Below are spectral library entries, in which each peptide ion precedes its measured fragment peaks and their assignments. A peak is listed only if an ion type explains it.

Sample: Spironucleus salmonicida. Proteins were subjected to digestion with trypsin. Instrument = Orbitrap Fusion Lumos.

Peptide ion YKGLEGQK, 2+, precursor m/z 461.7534
129.102 58 y1-H2O
130.085 3 y1-NH3
136.075 15 imm(Y)
147.112 5 y1
258.143 4 y2-NH3
275.138 4 b2-NH3
332.191 8 y3
371.707 5 y7-NH3^2
380.220 11 y7^2
631.339 100 y6
759.431 11 y7
Match probability: 0.98

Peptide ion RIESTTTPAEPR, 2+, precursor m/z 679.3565
158.092 2 y1-NH3
175.119 9 y1
255.144 12 y2-NH3
272.171 100 y2
298.139 2 internal-PAE
399.235 10 b3
670.844 36 parent-NH3^2
761.418 3 a7
789.407 4 b7
957.500 4 b9
958.501 4 b9+i
959.481 8 y9
1058.547 22 a10
1069.519 10 b10-NH3
1086.540 82 b10
1201.609 9 y11
Match probability: 0.99

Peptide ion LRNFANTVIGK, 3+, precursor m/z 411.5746
120.080 35 imm(F)
129.102 16 y1-H2O
147.112 13 y1
204.134 53 y2
317.218 70 y3
384.233 37 b3
416.286 13 y4
503.307 35 a4
517.334 15 y5
531.302 100 b4
574.342 31 a5
602.338 43 b5
614.350 13 y6-NH3
631.377 29 y6
716.382 15 b6
Match probability: 0.99

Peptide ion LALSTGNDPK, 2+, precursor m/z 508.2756
129.102 9 y1-H2O
157.134 51 a2
185.129 44 b2
226.154 5 y2-H2O
244.165 100 y2
388.146 11 internal-TGND
530.260 18 y5
631.302 39 y6
718.337 78 y7
831.420 65 y8
902.459 29 y9
Match probability: 0.99